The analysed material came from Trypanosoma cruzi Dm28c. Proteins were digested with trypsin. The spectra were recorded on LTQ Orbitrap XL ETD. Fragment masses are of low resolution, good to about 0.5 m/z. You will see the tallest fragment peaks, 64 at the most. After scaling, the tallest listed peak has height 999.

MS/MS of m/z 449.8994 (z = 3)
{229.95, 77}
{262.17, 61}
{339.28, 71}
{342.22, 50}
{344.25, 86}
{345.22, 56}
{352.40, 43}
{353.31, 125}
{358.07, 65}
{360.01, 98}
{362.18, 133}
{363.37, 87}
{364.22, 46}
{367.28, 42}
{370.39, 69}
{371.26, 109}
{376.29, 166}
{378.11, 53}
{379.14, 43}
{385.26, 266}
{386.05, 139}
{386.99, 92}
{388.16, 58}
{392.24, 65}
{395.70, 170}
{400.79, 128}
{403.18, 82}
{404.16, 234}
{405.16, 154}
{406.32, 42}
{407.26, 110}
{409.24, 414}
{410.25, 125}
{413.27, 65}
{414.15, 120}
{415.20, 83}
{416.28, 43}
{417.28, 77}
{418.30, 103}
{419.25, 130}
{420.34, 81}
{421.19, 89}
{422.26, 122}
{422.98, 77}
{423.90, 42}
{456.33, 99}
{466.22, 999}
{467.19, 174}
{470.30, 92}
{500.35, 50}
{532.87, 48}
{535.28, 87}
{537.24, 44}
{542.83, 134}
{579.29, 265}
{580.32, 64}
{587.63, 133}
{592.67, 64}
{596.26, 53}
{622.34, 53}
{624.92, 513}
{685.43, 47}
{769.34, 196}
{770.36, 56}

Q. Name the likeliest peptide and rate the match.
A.
* VGQHISM[Oxidation]IGFSR [0.99]

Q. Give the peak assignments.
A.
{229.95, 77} unassigned
{262.17, 61} y2
{339.28, 71} unassigned
{342.22, 50} unassigned
{344.25, 86} unassigned
{345.22, 56} unassigned
{352.40, 43} unassigned
{353.31, 125} unassigned
{358.07, 65} unassigned
{360.01, 98} unassigned
{362.18, 133} unassigned
{363.37, 87} unassigned
{364.22, 46} unassigned
{367.28, 42} unassigned
{370.39, 69} unassigned
{371.26, 109} unassigned
{376.29, 166} b7-H2O²⁺
{378.11, 53} unassigned
{379.14, 43} unassigned
{385.26, 266} b7²⁺
{386.05, 139} unassigned
{386.99, 92} unassigned
{388.16, 58} unassigned
{392.24, 65} unassigned
{395.70, 170} unassigned
{400.79, 128} unassigned
{403.18, 82} unassigned
{404.16, 234} b4-H2O
{405.16, 154} unassigned
{406.32, 42} unassigned
{407.26, 110} y7²⁺
{409.24, 414} y3
{410.25, 125} y3 iso1
{413.27, 65} unassigned
{414.15, 120} unassigned
{415.20, 83} unassigned
{416.28, 43} unassigned
{417.28, 77} unassigned
{418.30, 103} unassigned
{419.25, 130} unassigned
{420.34, 81} unassigned
{421.19, 89} unassigned
{422.26, 122} b4
{422.98, 77} unassigned
{423.90, 42} unassigned
{456.33, 99} unassigned
{466.22, 999} y4
{467.19, 174} y4 iso1
{470.30, 92} b9²⁺
{500.35, 50} unassigned
{532.87, 48} unassigned
{535.28, 87} b5
{537.24, 44} unassigned
{542.83, 134} unassigned
{579.29, 265} y5
{580.32, 64} y5 iso1
{587.63, 133} unassigned
{592.67, 64} unassigned
{596.26, 53} y10²⁺
{622.34, 53} b6
{624.92, 513} y11²⁺
{685.43, 47} unassigned
{769.34, 196} b7
{770.36, 56} b7 iso1

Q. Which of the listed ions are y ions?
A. y2, y3, y4, y5, y7, y10 and y11.

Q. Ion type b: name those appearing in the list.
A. b4, b5, b6, b7 and b9.